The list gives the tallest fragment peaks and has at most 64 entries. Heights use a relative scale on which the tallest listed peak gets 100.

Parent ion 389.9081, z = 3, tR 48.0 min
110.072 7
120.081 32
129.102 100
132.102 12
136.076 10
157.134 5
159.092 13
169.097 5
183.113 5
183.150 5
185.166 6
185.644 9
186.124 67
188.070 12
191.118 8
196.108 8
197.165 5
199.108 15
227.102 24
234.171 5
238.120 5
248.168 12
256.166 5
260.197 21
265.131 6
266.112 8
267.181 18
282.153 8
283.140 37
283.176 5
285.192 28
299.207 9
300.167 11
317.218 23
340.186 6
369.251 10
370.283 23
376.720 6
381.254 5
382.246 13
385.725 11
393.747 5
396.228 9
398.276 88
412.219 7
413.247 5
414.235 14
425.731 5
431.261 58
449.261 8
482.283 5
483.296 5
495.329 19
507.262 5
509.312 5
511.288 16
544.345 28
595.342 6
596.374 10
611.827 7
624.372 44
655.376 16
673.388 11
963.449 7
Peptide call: GKVIPELNGKL - 0.50 / GKVLPELNGKL - 0.50
The sequence fits with Ile and with Leu.
Neutral mass: 1166.702 Da
Assignments for the first candidate:
  398.28 b4
  186.12 b2
  431.26 y4
  624.37 b6
  544.35 y5
  285.19 b3
  227.10 internal PE
  317.22 y3
  370.28 a4
  260.20 y2
  495.33 b5
  267.18 b3-H2O
  655.38 y6-H2O
  199.11 internal PE-CO
  414.24 y4-NH3
  132.10 y1
  248.17 b5(2+)
  385.73 y7(2+)
  300.17 internal NGK
  673.39 y6
  596.37 a6
  299.21 y3-H2O
  376.72 y7-H2O(2+)
  340.19 internal IPE
  413.25 y4-H2O
  169.10 b2-NH3

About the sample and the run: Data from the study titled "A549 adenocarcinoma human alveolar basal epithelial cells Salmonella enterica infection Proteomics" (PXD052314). Organisms in this study: Escherichia coli and Homo sapiens. A protease was not used on the sample before the peptides were measured. The measurements used Orbitrap Exploris 480 as the mass spectrometer and HCD for fragmentation.